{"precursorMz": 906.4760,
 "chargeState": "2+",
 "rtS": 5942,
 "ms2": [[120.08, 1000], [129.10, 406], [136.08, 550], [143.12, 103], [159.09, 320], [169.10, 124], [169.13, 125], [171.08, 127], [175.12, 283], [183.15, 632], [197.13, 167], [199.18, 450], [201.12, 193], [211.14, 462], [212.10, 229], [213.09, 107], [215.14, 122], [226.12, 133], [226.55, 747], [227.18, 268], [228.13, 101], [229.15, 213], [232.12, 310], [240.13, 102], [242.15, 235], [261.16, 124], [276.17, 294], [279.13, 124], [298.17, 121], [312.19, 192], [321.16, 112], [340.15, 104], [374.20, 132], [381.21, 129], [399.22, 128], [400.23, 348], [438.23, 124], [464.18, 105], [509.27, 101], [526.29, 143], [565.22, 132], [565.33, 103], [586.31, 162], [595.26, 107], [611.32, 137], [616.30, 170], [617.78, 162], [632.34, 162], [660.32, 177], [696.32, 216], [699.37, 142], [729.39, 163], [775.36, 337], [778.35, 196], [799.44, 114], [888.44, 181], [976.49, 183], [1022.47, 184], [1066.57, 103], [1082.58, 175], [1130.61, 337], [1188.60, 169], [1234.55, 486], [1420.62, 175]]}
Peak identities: [(175.12, "y1 +R"), (400.23, "y3 +PQ"), (586.31, "y4 +W"), (1130.61, "y9"), (340.15, "b3-18"), (215.14, "a2"), (120.08, "imm F"), (159.09, "imm W")]
Ranking:
  ELDPNIGNFLLWPQR: 40%
Neutral mass: 1810.937 Da

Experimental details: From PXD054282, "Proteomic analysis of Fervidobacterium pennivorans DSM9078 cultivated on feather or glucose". The sample material stems from Fervidobacterium pennivorans DSM 9078. Sample conditions: strain: DSM 9078; genome: CP003260. Proteins were cut into peptides with trypsin. The instrument in this experiment was Orbitrap Exploris 480.